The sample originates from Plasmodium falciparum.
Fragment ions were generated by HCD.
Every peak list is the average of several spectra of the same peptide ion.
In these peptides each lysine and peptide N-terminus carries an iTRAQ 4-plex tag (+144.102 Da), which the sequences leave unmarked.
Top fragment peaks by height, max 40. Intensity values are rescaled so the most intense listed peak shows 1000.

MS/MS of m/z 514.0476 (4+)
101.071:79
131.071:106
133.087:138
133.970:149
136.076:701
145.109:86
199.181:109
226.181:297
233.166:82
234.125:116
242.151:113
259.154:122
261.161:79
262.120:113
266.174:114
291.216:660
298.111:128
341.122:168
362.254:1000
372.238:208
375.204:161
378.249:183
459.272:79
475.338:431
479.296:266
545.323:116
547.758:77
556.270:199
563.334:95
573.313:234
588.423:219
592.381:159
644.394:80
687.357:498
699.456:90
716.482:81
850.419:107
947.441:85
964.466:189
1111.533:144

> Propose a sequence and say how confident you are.
NISNNYNFLIQLLAK, 99%

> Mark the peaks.
ion	m/z
y2	362.25
immonium Y	136.08
y1	291.22
b5	687.36
y3	475.34
b4	573.31
y4	588.42
b2	372.24
b7	964.47
int(NFL)	375.20
b8	1111.53
b1	259.15
int(NF-CO)	234.13
a4	545.32
int(IQ)	242.15
int(NF)	262.12
b6	850.42
y5-NH3	699.46
whole tag	145.11
b7-NH3	947.44
int(FL-CO)	233.17
y5	716.48
b3	459.27
immonium Q	101.07
int(FL)	261.16

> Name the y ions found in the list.
y1, y2, y3, y4 and y5.

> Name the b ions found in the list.
b1, b2, b3, b4, b5, b6, b7 and b8.